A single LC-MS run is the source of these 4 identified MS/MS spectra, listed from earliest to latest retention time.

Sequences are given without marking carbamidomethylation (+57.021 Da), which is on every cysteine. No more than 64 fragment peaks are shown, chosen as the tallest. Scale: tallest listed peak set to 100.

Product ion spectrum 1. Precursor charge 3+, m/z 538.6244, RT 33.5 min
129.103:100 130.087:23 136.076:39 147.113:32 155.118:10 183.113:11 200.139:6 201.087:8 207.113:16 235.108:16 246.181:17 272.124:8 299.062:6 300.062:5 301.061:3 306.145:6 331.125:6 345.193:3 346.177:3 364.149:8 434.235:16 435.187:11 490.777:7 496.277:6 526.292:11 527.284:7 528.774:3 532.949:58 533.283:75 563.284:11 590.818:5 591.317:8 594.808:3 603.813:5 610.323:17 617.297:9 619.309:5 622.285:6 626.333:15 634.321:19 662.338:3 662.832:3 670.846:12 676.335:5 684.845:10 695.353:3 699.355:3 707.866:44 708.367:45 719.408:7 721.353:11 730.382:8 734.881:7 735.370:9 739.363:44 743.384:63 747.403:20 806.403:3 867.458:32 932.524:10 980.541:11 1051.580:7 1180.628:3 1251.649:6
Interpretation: KAYAEALKENSYVK
Match probability: 99%
Assigned peaks:
129.103 100 y1-H2O
130.087 23 y1-NH3
136.076 39 Y immonium
147.113 32 y1
155.118 10 ?
183.113 11 b2-NH3
200.139 6 b2
201.087 8 int(AE)
207.113 16 int(AY-CO)
235.108 16 int(AY)
246.181 17 y2
272.124 8 int(AEA)
299.062 6 ?
300.062 5 ?
301.061 3 ?
306.145 6 int(AYA)
331.125 6 int(ENS)
345.193 3 b3-H2O
346.177 3 b3-NH3
364.149 8 int(YAE)
434.235 16 ?
435.187 11 int(AYAE)
490.777 7 y8++
496.277 6 y4
526.292 11 y9++
527.284 7 ?
528.774 3 ?
532.949 58 parent-NH3+++
533.283 75 parent-NH3+++ isotope
563.284 11 b5
590.818 5 y10++
591.317 8 ?
594.808 3 ?
603.813 5 ?
610.323 17 y5
617.297 9 b6-NH3
619.309 5 ?
622.285 6 ?
626.333 15 y11++
634.321 19 b6
662.338 3 ?
662.832 3 ?
670.846 12 ?
676.335 5 b12-NH3++
684.845 10 b12++
695.353 3 ?
699.355 3 y12-NH3++
707.866 44 y12++
708.367 45 y12++ isotope
719.408 7 a7
721.353 11 y6-H2O
730.382 8 b7-NH3
734.881 7 ?
735.370 9 ?
739.363 44 y6
743.384 63 y13++
747.403 20 b7
806.403 3 ?
867.458 32 y7
932.524 10 ?
980.541 11 y8
1051.580 7 y9
1180.628 3 y10
1251.649 6 y11

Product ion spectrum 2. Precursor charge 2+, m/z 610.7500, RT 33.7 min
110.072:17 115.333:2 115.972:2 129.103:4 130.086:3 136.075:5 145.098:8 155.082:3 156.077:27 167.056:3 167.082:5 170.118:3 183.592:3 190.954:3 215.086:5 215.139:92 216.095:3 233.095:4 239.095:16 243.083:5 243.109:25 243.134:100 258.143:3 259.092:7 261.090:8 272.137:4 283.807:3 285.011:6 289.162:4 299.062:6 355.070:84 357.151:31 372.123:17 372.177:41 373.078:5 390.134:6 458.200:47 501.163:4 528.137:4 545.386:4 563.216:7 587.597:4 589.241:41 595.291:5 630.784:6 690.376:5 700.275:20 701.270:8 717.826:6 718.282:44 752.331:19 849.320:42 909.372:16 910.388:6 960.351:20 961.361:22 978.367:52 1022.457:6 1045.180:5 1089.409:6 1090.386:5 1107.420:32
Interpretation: IEEMEMTNSH
Match probability: 99%
Assigned peaks:
110.072 17 H immonium
115.333 2 ?
115.972 2 ?
129.103 4 ?
130.086 3 ?
136.075 5 ?
145.098 8 ?
155.082 3 ?
156.077 27 y1
167.056 3 ?
167.082 5 ?
170.118 3 ?
183.592 3 ?
190.954 3 ?
215.086 5 int(MT-H2O)
215.139 92 a2
216.095 3 ?
233.095 4 int(MT)
239.095 16 ?
243.083 5 ?
243.109 25 y2
243.134 100 b2
258.143 3 ?
259.092 7 int(EE)
261.090 8 int(EM)
272.137 4 ?
283.807 3 ?
285.011 6 ?
289.162 4 ?
299.062 6 ?
355.070 84 ?
357.151 31 y3
372.123 17 int(EEM-H2O)
372.177 41 b3
373.078 5 ?
390.134 6 int(EEM)
458.200 47 y4
501.163 4 ?
528.137 4 ?
545.386 4 ?
563.216 7 ?
587.597 4 ?
589.241 41 y5
595.291 5 ?
630.784 6 ?
690.376 5 ?
700.275 20 y6-H2O
701.270 8 ?
717.826 6 ?
718.282 44 y6
752.331 19 ?
849.320 42 y7
909.372 16 ?
910.388 6 ?
960.351 20 y8-H2O
961.361 22 b8-NH3
978.367 52 y8
1022.457 6 ?
1045.180 5 ?
1089.409 6 y9-H2O
1090.386 5 y9-NH3
1107.420 32 y9

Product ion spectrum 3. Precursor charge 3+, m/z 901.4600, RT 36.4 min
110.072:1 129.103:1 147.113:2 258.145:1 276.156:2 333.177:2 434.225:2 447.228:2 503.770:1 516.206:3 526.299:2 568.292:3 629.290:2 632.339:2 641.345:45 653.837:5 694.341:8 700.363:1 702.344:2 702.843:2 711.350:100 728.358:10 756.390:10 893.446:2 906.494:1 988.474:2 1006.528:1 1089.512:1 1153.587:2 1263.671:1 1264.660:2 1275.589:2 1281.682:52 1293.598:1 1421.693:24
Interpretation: [Acetyl]-HLEKQAKEFKDREDLVPYTGEK
Match probability: 90%
Assigned peaks:
110.072 1 H immonium
129.103 1 y1-H2O
147.113 2 y1
258.145 1 y2-H2O
276.156 2 y2
333.177 2 y3
434.225 2 y4
447.228 2 ?
503.770 1 b8++
516.206 3 int(DRED)
526.299 2 ?
568.292 3 ?
629.290 2 ?
632.339 2 ?
641.345 45 ?
653.837 5 y11++
694.341 8 y6
700.363 1 ?
702.344 2 y12-H2O++
702.843 2 y12-NH3++
711.350 100 y12++
728.358 10 ?
756.390 10 ?
893.446 2 ?
906.494 1 y8
988.474 2 ?
1006.528 1 b8
1089.512 1 ?
1153.587 2 ?
1263.671 1 ?
1264.660 2 b10-NH3
1275.589 2 ?
1281.682 52 ?
1293.598 1 ?
1421.693 24 y12

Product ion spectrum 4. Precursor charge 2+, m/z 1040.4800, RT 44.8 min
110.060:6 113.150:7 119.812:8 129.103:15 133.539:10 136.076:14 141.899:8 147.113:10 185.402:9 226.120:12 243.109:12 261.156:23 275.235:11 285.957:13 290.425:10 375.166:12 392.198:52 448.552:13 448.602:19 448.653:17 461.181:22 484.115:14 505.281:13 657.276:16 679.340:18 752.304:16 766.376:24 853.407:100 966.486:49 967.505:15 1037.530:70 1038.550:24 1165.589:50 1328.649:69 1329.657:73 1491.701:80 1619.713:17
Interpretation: MSNQQYYQALSSSSIMNK
Match probability: 99%
Assigned peaks:
110.060 6 ?
113.150 7 ?
119.812 8 ?
129.103 15 y1-H2O
133.539 10 ?
136.076 14 Y immonium
141.899 8 ?
147.113 10 y1
185.402 9 ?
226.120 12 ?
243.109 12 int(NQ)
261.156 23 y2
275.235 11 ?
285.957 13 ?
290.425 10 ?
375.166 12 y3-NH3
392.198 52 y3
448.552 13 ?
448.602 19 ?
448.653 17 ?
461.181 22 b4
484.115 14 ?
505.281 13 y4
657.276 16 ?
679.340 18 y6
752.304 16 b6
766.376 24 y7
853.407 100 y8
966.486 49 y9
967.505 15 ?
1037.530 70 y10
1038.550 24 ?
1165.589 50 y11
1328.649 69 y12
1329.657 73 y12 isotope
1491.701 80 y13
1619.713 17 ?

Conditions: Source organism: Homo sapiens. Frag. method: HCD.